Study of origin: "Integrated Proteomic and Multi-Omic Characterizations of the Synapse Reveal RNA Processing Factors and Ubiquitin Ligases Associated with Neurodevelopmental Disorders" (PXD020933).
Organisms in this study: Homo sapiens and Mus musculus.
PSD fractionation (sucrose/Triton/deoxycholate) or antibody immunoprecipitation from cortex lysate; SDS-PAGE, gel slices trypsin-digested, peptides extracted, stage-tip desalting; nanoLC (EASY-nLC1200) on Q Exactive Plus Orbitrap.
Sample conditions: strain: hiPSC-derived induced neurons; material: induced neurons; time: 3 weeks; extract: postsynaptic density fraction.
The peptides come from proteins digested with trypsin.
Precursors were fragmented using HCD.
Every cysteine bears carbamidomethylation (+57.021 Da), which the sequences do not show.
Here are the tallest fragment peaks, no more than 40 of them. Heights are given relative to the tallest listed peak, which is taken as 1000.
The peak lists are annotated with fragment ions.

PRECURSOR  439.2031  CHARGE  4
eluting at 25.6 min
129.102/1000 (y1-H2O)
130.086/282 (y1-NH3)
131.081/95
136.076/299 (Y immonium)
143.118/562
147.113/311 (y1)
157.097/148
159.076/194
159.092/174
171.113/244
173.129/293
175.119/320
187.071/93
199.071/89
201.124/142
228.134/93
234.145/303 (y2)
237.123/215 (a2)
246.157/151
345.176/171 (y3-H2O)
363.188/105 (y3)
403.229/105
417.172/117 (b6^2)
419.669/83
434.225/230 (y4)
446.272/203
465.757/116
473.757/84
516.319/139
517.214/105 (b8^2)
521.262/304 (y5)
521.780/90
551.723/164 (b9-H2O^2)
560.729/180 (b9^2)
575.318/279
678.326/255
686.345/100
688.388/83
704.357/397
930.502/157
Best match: TYHMYHAESISAESK - 0.99
Intensity explained: 45%; Cleavages seen: 8 of 14; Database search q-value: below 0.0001; Residues whose order the peaks leave open: T1-H6, A7-E8